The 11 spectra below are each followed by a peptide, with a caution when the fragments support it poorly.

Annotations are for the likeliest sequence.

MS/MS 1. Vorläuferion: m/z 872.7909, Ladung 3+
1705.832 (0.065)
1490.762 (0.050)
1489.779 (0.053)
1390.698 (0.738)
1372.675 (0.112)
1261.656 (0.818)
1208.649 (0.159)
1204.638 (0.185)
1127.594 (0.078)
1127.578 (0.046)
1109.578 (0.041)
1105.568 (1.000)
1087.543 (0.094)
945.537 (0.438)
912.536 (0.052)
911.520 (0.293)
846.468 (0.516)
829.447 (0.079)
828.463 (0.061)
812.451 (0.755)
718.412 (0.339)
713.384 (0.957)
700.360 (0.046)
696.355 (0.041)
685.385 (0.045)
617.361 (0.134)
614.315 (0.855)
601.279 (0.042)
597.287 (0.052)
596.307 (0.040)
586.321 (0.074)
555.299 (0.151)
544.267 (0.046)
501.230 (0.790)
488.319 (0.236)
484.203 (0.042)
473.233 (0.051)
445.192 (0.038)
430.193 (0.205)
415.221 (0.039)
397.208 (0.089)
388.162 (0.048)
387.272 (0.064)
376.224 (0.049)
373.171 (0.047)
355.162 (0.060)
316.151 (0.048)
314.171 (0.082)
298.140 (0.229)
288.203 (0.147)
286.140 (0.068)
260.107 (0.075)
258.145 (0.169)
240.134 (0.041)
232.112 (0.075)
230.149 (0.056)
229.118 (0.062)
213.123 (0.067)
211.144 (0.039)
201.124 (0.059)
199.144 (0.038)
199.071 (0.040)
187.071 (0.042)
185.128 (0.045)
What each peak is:
ion	m/z
y2	288.203
y3	387.272
y4	488.319
y5	617.361
y6	718.412
y7	846.468
y8	945.537
y9	1105.568
y10	1204.638
y11	1261.656
y12	1390.698
y13	1489.779
y15	1705.832
b2	258.145
b3	373.171
b4	430.193
b5	501.230
b6	614.315
b7	713.384
b8	812.451
b9	911.520
b11	1127.594
y7-H2O	828.463
y7-NH3	829.447
y7-NH3 2+	415.221
b2-H2O	240.134
b3-H2O	355.162
b6-H2O	596.307
b11-H2O	1109.578
b12-H2O	1208.649
a2	230.149
a5	473.233
a6	586.321
a7	685.385
int AL	185.128
int EG	187.071
int VV	199.144
int TV	201.124
int VE	229.118
int VC[Carbamidomethyl]-CO	232.112
int VC[Carbamidomethyl]	260.107
int VEG	286.140
int VDT-H2O	298.140
int VVD	314.171
int VDT	316.151
int C[Carbamidomethyl]VQ	388.162
int DTVE	445.192
Proposed peptides:
* [Carbamidomethyl]-VTDGALVVVDTVEGVC[Carbamidomethyl]VQTETVLR - moderate
Precursor neutral mass: 2615.351 Da

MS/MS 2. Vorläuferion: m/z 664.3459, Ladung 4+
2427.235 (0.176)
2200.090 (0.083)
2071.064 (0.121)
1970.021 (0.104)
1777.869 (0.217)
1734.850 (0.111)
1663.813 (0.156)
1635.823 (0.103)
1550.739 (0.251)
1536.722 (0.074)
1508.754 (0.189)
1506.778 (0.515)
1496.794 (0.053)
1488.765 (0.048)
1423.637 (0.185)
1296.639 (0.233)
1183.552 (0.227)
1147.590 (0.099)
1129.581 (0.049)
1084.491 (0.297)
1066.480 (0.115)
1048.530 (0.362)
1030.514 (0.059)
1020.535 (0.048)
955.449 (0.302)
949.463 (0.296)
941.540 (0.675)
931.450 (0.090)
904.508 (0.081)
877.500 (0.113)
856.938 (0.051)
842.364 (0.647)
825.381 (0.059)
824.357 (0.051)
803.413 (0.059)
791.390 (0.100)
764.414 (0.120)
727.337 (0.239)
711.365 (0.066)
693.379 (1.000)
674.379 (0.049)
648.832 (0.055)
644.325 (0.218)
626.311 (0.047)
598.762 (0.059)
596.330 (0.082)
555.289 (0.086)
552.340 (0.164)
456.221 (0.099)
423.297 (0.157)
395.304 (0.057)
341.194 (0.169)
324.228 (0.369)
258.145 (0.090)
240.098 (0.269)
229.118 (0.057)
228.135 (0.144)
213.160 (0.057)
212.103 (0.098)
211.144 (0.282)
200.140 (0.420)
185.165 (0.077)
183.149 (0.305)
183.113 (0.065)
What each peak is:
ion	m/z
y6	596.330
y7	693.379
y8	764.414
y9	877.500
y16 2+	856.938
y19	1970.021
y20	2071.064
y21	2200.090
y24	2427.235
b2	228.135
b14	1423.637
b15	1536.722
b17	1777.869
a2	200.140
int PGG	212.103
int SAV	258.145
Proposed peptides:
* NIAGVETSAVTDLNLLQLAPGGHLGR and a potassium ion in place of a proton (+37.956 Da), position not fixed by the fragments - weak
Precursor neutral mass: 2653.354 Da

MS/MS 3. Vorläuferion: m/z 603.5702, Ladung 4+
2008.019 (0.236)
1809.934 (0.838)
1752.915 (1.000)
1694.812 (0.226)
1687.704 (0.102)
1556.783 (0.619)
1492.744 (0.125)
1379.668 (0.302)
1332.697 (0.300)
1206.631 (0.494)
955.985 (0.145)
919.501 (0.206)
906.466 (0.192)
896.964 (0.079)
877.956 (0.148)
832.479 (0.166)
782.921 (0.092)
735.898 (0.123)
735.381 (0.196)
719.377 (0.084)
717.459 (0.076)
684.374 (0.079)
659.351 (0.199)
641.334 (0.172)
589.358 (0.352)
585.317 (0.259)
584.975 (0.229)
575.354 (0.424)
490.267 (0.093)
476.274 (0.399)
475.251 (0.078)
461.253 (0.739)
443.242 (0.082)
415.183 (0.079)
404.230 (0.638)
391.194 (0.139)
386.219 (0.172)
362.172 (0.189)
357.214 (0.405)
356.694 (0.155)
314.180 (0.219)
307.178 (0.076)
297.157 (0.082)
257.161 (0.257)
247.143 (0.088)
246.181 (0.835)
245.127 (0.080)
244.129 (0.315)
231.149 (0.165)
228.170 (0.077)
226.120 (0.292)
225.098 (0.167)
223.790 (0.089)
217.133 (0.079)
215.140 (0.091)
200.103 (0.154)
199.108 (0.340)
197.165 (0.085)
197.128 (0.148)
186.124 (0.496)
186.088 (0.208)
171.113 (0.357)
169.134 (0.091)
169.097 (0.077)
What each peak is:
ion	m/z
y2	246.181
y4	476.274
y5	589.358
y6	717.459
y7	832.479
y8	919.501
y8 3+	307.178
y12	1332.697
y13 2+	735.381
y14	1556.783
y16	1752.915
y16 3+	584.975
b2	186.088
b3	314.180
b4	461.253
b6	659.351
b13	1379.668
b14	1492.744
b16	1694.812
y2-H2O	228.170
y3-H2O	357.214
b3-NH3	297.157
b4-H2O	443.242
b6-H2O	641.334
int PV-CO	169.134
int PT-CO	171.113
int GK	186.124
int PV	197.128
int PT	199.108
int IT	215.140
int FP-CO	217.133
int SH	225.098
int DK	244.129
int FP	245.127
Proposed peptides:
* [Carbamidomethyl]-AGKFPTPVSHADNLSDKITEVK - moderate
Precursor neutral mass: 2410.252 Da

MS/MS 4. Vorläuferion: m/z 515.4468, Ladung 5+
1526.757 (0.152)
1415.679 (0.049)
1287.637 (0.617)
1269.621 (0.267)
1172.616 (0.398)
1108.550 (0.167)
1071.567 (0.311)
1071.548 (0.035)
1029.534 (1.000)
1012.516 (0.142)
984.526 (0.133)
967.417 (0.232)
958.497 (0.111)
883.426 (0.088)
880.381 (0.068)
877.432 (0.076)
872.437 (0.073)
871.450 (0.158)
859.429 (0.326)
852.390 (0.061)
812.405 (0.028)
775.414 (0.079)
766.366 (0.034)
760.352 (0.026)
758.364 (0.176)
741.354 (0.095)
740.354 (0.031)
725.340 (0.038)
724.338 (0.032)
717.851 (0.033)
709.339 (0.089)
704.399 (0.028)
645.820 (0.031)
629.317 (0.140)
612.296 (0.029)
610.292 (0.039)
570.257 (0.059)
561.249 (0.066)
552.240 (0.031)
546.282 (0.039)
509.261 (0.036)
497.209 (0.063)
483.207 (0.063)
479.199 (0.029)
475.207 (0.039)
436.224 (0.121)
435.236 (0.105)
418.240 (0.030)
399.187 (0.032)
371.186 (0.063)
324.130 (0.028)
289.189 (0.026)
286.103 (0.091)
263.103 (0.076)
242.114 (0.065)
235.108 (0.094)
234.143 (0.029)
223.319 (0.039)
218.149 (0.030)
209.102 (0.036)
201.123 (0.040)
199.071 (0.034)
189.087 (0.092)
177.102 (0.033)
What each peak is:
ion	m/z
y3	435.236
y4	629.317
y5	758.364
y6	871.450
y6 2+	436.224
y7	984.526
y8	1071.567
y9	1172.616
y10	1287.637
y11 2+	717.851
b12 2+	570.257
y4-NH3	612.296
y5-H2O	740.354
y10-H2O	1269.621
y11-NH3 2+	709.339
y12-H2O 2+	766.366
b3-H2O	242.114
b12-H2O 2+	561.249
int TS	189.087
int SL	201.123
int DF-CO	235.108
int DF	263.103
int EH[Carbamidomethyl]	324.130
Proposed peptides:
* ATSGNTHLGGQDFDTSLLEH[Carbamidomethyl]C[Carbamidomethyl]KK - weak
Precursor neutral mass: 2572.198 Da

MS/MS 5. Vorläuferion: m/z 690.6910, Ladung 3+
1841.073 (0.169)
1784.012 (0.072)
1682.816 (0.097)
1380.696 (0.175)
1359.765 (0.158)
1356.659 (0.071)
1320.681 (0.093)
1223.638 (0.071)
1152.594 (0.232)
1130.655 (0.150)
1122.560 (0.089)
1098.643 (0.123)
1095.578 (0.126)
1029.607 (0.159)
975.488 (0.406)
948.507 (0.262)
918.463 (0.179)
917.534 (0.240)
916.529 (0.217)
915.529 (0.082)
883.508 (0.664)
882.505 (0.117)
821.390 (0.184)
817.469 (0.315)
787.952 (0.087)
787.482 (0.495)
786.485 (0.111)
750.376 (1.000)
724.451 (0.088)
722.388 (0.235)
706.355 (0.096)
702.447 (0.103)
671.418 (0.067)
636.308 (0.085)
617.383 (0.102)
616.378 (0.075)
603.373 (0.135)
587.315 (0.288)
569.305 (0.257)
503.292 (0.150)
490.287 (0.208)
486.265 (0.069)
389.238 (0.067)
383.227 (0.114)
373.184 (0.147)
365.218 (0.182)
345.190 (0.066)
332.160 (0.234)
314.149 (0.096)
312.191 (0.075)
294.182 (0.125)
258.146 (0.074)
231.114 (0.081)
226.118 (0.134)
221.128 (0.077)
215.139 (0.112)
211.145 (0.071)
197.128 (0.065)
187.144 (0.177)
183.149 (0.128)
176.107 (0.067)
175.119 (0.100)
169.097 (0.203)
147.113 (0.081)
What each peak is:
ion	m/z
y1	147.113
y3	389.238
y4	490.287
y5	603.373
y6	702.447
y7	817.469
y8	948.507
y9	1095.578
y10	1152.594
y11	1223.638
y12	1320.681
b3	373.184
b4	486.265
b5	587.315
b6	750.376
b8	918.463
b9	975.488
b10	1122.560
y2-H2O	258.146
b5-H2O	569.305
a3	345.190
a6	722.388
int PA	169.097
int IT-CO	187.144
int IT-H2O	197.128
int IT	215.139
int PAG	226.118
int YPA	332.160
Proposed peptides:
* RTDITYPAGFMDVITIEK - very strong
Precursor error: +0.4 ppm; Cleavages seen: 14 of 17; Precursor neutral mass: 2069.051 Da

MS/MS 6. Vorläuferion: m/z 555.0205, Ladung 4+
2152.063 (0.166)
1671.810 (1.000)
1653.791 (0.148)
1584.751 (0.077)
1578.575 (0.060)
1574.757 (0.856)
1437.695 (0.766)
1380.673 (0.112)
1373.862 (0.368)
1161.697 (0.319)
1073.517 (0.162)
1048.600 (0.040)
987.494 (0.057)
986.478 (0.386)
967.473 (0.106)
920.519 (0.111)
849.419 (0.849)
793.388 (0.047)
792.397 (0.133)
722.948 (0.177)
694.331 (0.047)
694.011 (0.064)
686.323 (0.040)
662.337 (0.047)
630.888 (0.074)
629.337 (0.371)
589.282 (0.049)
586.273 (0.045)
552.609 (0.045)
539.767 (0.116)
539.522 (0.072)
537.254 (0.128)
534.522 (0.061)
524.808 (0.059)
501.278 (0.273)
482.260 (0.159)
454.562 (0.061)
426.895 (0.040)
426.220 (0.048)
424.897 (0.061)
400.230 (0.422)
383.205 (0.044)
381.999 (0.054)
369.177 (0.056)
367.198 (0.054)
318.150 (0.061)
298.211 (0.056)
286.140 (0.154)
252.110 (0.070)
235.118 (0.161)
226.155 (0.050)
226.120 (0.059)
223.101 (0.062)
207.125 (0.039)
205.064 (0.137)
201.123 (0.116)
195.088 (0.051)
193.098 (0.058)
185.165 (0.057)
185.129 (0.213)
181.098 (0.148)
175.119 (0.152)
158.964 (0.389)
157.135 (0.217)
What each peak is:
ion	m/z
y1	175.119
y3	400.230
y4	501.278
y5	629.337
y6	792.397
y7	849.419
y8	986.478
y9	1073.517
y9 2+	537.254
y11 2+	662.337
y12	1380.673
y13	1437.695
y14	1574.757
y15	1671.810
b2	205.064
b3	318.150
y3-NH3	383.205
y15-H2O	1653.791
b4-CH4SO	369.177
b5-CH4SO	482.260
b10-CH4SO	967.473
int HG	195.088
int LS	201.123
int PH-CO	207.125
int PQ	226.120
int PH	235.118
int HGG	252.110
int GLD	286.140
Proposed peptides:
* M[Oxidation]GLDLPHGGHLSHGYQTPQR - very strong
Precursor error: -0.7 ppm; Cleavages seen: 15 of 19; Precursor neutral mass: 2216.053 Da

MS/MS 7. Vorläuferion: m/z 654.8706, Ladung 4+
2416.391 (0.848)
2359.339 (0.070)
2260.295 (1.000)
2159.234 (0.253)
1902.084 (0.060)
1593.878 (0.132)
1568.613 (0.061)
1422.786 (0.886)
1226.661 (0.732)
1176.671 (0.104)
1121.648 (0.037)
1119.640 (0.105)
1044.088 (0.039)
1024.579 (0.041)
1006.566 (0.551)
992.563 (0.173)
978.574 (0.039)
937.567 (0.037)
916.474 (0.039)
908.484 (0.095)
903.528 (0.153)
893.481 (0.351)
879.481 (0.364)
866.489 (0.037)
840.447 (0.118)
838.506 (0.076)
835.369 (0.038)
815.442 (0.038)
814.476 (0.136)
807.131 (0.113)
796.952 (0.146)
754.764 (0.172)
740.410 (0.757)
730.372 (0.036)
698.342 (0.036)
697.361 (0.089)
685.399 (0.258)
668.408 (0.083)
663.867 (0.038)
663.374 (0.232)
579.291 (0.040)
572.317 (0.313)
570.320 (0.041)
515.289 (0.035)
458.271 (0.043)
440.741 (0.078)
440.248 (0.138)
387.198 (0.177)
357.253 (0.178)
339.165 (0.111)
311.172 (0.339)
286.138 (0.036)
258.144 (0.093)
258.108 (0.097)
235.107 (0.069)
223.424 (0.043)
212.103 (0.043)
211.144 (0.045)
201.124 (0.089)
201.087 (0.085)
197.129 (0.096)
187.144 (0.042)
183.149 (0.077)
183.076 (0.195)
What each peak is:
ion	m/z
y3	387.198
y4	515.289
y5	572.317
y6	685.399
y7	879.481
y7 2+	440.248
y8	992.563
y9 2+	570.320
y10	1226.661
y11 2+	663.374
y12	1422.786
y13 2+	740.410
y14 2+	796.952
y17	1902.084
y19	2159.234
y20	2260.295
y21	2359.339
y22	2416.391
b2	201.087
b3	258.108
b10	1024.579
y20-H2O 2+	1121.648
b2-H2O	183.076
b4-H2O	339.165
b7-H2O	697.361
b7-NH3	698.342
b9-H2O	893.481
b10-H2O	1006.566
b11-H2O	1119.640
b12-H2O	1176.671
int PV	197.129
int VT	201.124
int SF	235.107
int GVT	258.144
int VTTR	458.271
Proposed peptides:
* EAGVTTRPVLLGPVSFLH[Carbamidomethyl]LGKPDR - strong
Precursor error: -0.6 ppm; Cleavages seen: 17 of 23; Precursor neutral mass: 2615.453 Da

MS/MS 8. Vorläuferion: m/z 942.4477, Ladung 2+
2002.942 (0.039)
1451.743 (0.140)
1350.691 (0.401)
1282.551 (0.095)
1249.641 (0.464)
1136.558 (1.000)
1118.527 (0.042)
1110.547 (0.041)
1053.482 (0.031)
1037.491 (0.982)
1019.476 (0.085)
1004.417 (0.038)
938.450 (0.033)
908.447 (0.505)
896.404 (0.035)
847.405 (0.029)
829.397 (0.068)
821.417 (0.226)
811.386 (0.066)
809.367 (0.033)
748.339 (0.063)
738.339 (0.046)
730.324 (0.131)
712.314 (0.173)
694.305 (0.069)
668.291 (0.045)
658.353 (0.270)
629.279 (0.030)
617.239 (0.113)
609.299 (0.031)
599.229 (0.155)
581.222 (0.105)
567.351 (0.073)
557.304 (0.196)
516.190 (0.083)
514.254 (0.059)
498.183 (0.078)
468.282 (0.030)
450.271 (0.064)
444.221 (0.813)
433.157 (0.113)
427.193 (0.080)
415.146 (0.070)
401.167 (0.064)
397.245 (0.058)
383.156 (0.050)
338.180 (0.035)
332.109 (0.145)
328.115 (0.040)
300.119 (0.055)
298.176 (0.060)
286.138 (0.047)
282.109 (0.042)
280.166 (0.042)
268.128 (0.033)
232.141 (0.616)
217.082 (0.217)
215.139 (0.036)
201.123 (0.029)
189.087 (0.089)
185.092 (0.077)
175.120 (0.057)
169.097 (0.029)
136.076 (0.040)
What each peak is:
ion	m/z
y1	175.120
y2	232.141
y4	444.221
y5	557.304
y6	658.353
y7	821.417
y8	908.447
y9	1037.491
y10	1136.558
y11	1249.641
y12	1350.691
y13	1451.743
b2	217.082
b3	332.109
b4	433.157
b7	748.339
b8	847.405
y4-NH3	427.193
y9-H2O	1019.476
b4-H2O	415.146
b5-H2O	516.190
b6-H2O	617.239
b7-H2O	730.324
b8-H2O	829.397
a2	189.087
int TL	215.139
imm. Y	136.076
Proposed peptides:
* SEDTTTLVESYTLPDGR - very strong
Precursor error: +0.7 ppm; Cleavages seen: 14 of 16; Precursor neutral mass: 1882.881 Da

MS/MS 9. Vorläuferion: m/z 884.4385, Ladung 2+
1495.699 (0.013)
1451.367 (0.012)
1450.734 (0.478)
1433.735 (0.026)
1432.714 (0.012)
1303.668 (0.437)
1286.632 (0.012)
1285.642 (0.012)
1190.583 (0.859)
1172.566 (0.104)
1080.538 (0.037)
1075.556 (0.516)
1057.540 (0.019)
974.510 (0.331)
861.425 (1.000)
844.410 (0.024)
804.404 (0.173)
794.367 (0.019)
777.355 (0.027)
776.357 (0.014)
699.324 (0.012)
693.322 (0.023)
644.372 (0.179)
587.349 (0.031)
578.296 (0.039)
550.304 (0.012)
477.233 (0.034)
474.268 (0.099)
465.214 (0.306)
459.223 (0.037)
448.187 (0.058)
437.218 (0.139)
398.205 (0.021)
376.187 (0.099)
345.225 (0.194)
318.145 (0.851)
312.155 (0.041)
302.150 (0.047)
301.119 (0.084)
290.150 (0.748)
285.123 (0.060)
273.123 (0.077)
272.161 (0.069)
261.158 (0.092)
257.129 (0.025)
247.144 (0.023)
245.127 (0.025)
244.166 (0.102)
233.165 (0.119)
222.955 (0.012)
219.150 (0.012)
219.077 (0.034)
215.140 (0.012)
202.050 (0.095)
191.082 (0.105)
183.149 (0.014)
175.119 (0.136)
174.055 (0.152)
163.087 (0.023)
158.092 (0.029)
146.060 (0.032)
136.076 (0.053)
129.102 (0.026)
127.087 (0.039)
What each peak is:
ion	m/z
y1	175.119
y3	345.225
y4	474.268
y5	587.349
y6	644.372
y7	804.404
y8	861.425
y9	974.510
y10	1075.556
y11	1190.583
y12	1303.668
y13	1450.734
b2	318.145
b3	465.214
b4	578.296
b5	693.322
b6	794.367
y1-NH3	158.092
y10-H2O	1057.540
y11-H2O	1172.566
y12-NH3	1286.632
y13-H2O	1432.714
b6-H2O	776.357
a1	191.082
a2	290.150
a3	437.218
a4	550.304
int TL	215.140
int VF-CO	219.150
int FL-CO	233.165
int VF	247.144
int FL	261.158
int TLG	272.161
int FLD	376.187
int FLDT	477.233
Proposed peptides:
* W[Dioxidation]VFLDTLGC[Carbamidomethyl]GLEGLR - strong
Precursor error: -2.1 ppm; Cleavages seen: 12 of 14; Precursor neutral mass: 1766.862 Da

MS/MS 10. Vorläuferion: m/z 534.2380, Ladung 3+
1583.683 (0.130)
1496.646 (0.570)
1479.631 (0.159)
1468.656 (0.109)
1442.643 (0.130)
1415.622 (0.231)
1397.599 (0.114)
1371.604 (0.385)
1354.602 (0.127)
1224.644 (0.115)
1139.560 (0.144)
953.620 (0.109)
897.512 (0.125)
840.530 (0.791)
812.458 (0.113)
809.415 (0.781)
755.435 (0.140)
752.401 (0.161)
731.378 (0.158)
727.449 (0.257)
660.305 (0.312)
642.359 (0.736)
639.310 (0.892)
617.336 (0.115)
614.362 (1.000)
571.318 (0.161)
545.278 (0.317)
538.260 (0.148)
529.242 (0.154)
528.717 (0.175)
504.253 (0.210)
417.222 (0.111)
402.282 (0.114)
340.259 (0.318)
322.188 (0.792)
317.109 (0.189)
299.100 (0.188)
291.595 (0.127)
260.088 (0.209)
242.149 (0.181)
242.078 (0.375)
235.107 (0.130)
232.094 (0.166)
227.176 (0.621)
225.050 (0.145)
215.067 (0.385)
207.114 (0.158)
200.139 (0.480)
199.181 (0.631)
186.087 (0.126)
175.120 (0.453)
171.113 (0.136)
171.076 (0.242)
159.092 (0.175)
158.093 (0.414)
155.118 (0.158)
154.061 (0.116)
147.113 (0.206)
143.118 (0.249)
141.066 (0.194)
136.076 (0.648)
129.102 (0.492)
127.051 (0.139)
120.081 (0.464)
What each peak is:
ion	m/z
y1	175.120
y3	417.222
y4	545.278
y5	660.305
y12	1415.622
b2	186.087
y13-H2O	1468.656
a2	158.093
imm. F	120.081
Proposed peptides:
* NAGTAEFLVDQQNR, carrying a calcium ion in place of two protons (+37.947 Da) at an undetermined site - weak
Precursor neutral mass: 1599.692 Da

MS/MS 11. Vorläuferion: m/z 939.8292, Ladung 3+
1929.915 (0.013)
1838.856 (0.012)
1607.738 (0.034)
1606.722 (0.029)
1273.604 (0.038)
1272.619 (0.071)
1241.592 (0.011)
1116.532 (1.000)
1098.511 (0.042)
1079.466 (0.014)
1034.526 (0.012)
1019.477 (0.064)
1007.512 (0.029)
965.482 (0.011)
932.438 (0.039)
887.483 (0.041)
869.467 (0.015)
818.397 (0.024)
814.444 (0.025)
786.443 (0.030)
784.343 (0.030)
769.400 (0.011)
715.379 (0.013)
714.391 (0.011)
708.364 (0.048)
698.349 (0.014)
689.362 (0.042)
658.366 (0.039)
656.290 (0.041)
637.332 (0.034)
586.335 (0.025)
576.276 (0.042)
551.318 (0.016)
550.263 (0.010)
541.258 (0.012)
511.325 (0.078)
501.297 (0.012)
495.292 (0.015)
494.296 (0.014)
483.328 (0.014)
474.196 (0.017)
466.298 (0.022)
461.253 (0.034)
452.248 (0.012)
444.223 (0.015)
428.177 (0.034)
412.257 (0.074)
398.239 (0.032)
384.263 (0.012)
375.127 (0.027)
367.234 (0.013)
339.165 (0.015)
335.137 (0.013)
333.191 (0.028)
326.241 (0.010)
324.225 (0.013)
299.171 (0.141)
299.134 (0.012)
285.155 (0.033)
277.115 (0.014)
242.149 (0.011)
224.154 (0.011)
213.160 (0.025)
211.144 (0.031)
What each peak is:
ion	m/z
y2	333.191
y3	461.253
y4	576.276
y5	689.362
y6	818.397
y7	932.438
y8	1019.477
y9	1116.532
y11	1272.619
y14	1606.722
y17 2+	965.482
b3	299.171
b4	412.257
b5	511.325
b8	887.483
y3-NH3	444.223
y9-H2O	1098.511
y9-NH3 2+	550.263
b5-NH3	494.296
a4	384.263
a5	483.328
int PL	211.144
int LV	213.160
int QI	242.149
int IGN	285.155
int PSN	299.134
int PLI	324.225
int ILV	326.241
int GNY	335.137
int LIGN	398.239
int PSNE	428.177
int PLIGN	495.292
int PSNEL	541.258
int PSNELD	656.290
y14 13C	1607.738
Proposed peptides:
* GQILVFTQPLIGNYGVPSNELDQWK picked at isotope +1 - very strong
Cleavages seen: 14 of 24; Precursor neutral mass: 2816.466 Da (M+1 peak)

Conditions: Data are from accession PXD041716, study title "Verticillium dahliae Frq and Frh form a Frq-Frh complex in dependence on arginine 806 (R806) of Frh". The specimen is from Verticillium dahliae JR2. Digestion was done with trypsin. MS instrument: Q Exactive HF. The software merged each recognised isotope cluster into one peak at charge 1.